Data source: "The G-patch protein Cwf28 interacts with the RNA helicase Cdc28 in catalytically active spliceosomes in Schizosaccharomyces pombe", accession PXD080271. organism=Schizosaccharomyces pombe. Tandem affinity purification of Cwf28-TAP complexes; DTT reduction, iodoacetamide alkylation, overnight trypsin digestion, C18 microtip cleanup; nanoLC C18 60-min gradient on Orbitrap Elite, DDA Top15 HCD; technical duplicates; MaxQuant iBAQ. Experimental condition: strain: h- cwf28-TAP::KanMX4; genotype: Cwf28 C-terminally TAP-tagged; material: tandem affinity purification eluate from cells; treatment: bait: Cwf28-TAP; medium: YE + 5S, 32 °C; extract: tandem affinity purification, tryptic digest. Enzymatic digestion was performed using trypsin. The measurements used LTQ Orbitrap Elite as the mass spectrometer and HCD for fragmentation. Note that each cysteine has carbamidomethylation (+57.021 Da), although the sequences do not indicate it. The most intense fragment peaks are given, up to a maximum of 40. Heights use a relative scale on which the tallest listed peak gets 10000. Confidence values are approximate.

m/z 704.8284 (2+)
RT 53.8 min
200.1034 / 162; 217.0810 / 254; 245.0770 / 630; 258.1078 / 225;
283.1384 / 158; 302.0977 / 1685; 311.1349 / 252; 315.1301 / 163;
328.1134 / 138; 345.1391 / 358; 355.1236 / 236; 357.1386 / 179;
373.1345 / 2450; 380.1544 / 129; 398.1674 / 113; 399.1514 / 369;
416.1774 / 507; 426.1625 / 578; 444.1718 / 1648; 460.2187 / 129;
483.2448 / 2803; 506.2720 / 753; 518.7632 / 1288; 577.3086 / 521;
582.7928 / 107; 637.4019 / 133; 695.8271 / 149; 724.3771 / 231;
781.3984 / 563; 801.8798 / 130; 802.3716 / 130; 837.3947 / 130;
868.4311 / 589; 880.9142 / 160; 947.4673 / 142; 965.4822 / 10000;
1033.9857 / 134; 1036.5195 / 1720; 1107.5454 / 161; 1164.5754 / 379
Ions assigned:
200.1034,internal GAA
217.0810,a2
245.0770,b2
258.1078,internal EGA
302.0977,b3
345.1391,a4
355.1236,b4-18
373.1345,b4
416.1774,a5
426.1625,b5-18
444.1718,b5
460.2187,internal PSGFA
483.2448,y9^2
506.2720,y4
518.7632,y10^2
577.3086,y5
582.7928,y12^2
695.8271,parent-18^2
724.3771,y6
781.3984,y7
868.4311,y8
947.4673,y9-18
965.4822,y9
1036.5195,y10
1164.5754,y12
Best hit: DEGAAPSGFAPSFR
Match probability: 99%
PTMs: none; Molecular formula: C62H89N17O21; Theoretical neutral mass: 1407.6419 Da; Mass error: +0.3 ppm; Share of listed intensity explained: 92%; Bond coverage: 9 of 13; Measured neutral mass: 1407.642 Da